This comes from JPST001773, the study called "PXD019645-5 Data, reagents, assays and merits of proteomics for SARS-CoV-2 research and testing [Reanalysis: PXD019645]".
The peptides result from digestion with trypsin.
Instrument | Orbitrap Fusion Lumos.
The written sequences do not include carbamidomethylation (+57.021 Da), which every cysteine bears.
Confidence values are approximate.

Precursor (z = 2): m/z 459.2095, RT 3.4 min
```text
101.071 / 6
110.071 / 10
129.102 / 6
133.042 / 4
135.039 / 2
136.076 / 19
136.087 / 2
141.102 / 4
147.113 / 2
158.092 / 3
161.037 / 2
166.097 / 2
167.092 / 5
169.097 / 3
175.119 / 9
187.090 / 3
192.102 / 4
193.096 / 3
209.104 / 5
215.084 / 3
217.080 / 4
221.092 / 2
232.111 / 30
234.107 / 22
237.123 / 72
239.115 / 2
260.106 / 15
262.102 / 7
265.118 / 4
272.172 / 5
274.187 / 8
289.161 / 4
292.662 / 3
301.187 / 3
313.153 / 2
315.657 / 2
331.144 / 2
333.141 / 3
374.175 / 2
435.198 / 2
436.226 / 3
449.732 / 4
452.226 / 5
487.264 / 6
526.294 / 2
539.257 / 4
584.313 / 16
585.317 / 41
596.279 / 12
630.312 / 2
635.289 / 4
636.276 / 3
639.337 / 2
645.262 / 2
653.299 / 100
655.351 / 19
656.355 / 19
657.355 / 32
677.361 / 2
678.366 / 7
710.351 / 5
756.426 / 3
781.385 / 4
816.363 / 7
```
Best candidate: TYGGSYGGR (0.99)
Elemental formula: C39H56N12O14
Monoisotopic mass: 916.4039 Da
Matched intensity: 42%
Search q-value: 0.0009
Observed mass: 916.404 Da
Residues whose order the peaks leave open: none
Labelled peaks: 175.12: y1, 289.16: y3, 452.23: y4, 539.26: y5, 596.28: y6, 653.30: y7, 816.36: y8, 265.12: b2, 158.09: y1-NH3, 435.20: y4-NH3, 635.29: y7-H2O, 636.28: y7-NH3, 237.12: a2, 193.10: YG-CO internal, 221.09: YG internal, 136.08: Y immonium